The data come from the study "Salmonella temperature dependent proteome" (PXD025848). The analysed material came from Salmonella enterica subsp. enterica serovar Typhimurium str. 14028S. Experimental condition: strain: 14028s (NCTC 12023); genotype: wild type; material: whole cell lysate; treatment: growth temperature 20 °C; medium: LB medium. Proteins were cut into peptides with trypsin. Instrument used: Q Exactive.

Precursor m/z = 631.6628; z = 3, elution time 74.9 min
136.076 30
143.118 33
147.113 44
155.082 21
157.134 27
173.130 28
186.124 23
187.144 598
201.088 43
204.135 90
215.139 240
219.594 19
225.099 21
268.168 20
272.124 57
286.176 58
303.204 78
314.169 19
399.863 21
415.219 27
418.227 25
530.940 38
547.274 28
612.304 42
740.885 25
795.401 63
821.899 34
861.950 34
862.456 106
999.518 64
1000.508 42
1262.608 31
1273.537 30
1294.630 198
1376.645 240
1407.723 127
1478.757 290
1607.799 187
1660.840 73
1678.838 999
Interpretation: TLAEAIASHHTTIEDVGK
Probability correct: 0.99
Molecular formula: C81H133N23O29
Calculated monoisotopic mass: 1891.9640 Da
Bond coverage: 13 of 17
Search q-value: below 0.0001
Precursor neutral mass: 1891.967 Da
Residues whose order the peaks leave open: T1-L2, S8-H9, T11-I13
Ion assignments: 147.113 = y1, 186.124 = y2-H2O, 187.144 = a2, 201.088 = internal AE, 204.135 = y2, 215.139 = b2, 225.099 = internal SH, 268.168 = b3-H2O, 272.124 = internal AEA, 286.176 = b3, 303.204 = y3, 314.169 = internal LAE, 415.219 = b4, 418.227 = y4, 547.274 = y5, 612.304 = y11++, 795.401 = y15-H2O++, 862.456 = y8, 999.518 = y9, 1294.630 = y12, 1407.723 = y13, 1478.757 = y14, 1607.799 = y15, 1660.840 = y16-H2O, 1678.838 = y16